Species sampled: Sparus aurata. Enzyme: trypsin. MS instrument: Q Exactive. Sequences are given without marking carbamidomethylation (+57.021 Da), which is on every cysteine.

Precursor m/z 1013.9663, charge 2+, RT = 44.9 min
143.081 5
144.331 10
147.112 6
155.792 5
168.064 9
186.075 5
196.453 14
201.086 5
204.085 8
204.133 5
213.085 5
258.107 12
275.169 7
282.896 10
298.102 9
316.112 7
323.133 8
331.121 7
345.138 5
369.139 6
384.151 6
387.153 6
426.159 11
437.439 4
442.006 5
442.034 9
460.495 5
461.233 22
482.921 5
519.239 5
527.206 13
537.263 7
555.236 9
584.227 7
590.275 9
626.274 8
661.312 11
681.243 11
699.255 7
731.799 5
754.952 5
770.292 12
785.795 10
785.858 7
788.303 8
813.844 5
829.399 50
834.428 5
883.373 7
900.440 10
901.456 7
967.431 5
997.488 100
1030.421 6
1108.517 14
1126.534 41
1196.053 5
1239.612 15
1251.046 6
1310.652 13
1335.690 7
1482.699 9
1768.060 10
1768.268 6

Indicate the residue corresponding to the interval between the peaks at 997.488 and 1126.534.
Here the gap is 129.046, a match for glutamate (E) with its residue mass of 129.043.

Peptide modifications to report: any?
The answer is no.

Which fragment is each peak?
147.112: y1; 204.133: y2; 275.169: y3; 461.233: y5; 590.275: y6; 661.312: y7; 829.399: y9; 900.440: y10; 997.488: y11; 1126.534: y12; 1239.612: y13; 1310.652: y14; 1482.699: y16; 316.112: b3; 387.153: b4; 788.303: b9; 1030.421: b11; 1108.517: y12-H2O; 298.102: b3-H2O; 369.139: b4-H2O; 426.159: b5-H2O; 527.206: b6-H2O; 584.227: b7-H2O; 699.255: b8-H2O; 770.292: b9-H2O; 883.373: b10-H2O; 143.081: int(AA); 201.086: int(EA); 258.107: int(GEA); 331.121: int(GTGD); 345.138: int(TGDA); 537.263: int(PAPAAE); 555.236: int(PAAEGE)

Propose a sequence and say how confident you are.
EGEAGTGDAIEPAPAAEGEAGK (0.99)